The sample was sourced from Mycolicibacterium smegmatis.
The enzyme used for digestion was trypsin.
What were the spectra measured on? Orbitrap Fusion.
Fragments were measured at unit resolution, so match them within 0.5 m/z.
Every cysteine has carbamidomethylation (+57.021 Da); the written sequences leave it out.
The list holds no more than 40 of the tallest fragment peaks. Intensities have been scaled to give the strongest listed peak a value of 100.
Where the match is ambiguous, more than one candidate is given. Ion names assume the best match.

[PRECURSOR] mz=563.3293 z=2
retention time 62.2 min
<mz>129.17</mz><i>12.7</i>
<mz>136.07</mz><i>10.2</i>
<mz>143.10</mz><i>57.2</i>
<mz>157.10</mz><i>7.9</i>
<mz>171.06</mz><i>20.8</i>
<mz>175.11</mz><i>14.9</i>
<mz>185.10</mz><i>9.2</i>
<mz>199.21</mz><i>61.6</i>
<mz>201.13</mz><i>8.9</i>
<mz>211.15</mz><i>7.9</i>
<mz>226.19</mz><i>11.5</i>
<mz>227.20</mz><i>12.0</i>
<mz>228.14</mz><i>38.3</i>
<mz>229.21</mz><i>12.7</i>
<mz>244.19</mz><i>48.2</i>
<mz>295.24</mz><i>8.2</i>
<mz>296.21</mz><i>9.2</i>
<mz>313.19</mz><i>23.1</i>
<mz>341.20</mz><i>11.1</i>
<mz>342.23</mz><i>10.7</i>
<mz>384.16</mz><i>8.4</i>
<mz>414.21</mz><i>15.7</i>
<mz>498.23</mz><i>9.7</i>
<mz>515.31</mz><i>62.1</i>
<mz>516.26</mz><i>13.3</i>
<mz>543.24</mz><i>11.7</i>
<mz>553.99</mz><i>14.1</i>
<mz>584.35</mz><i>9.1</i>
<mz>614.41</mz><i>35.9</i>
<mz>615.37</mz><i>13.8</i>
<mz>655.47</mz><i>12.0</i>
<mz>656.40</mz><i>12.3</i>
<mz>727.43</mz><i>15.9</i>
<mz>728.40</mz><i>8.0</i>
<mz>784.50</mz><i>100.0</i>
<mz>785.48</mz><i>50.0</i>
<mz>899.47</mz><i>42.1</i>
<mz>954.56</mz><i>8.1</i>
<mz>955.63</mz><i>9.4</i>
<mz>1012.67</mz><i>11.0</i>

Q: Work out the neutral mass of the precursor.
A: 1124.644 Da, i.e. (m/z − 1.00728) × 2.

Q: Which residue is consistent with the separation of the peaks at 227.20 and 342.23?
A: A residue mass of 115.03, that of aspartate (D), matches the observed gap of 115.03.

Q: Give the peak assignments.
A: 244.19: y2 +PK | 414.21: y4 +GL | 584.35: y6 +GI | 655.47: y7 +A | 784.50: y8 +E | 899.47: y9 +D | 1012.67: y10 +L | 227.20: b2 +IL | 342.23: b3 +D | 129.17: y1-18 | 226.19: y2-18 | 199.21: a2 | 785.48: y8 M+1

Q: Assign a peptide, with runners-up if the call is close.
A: ILDEAGIGLPK
Certainty: almost certain, 99%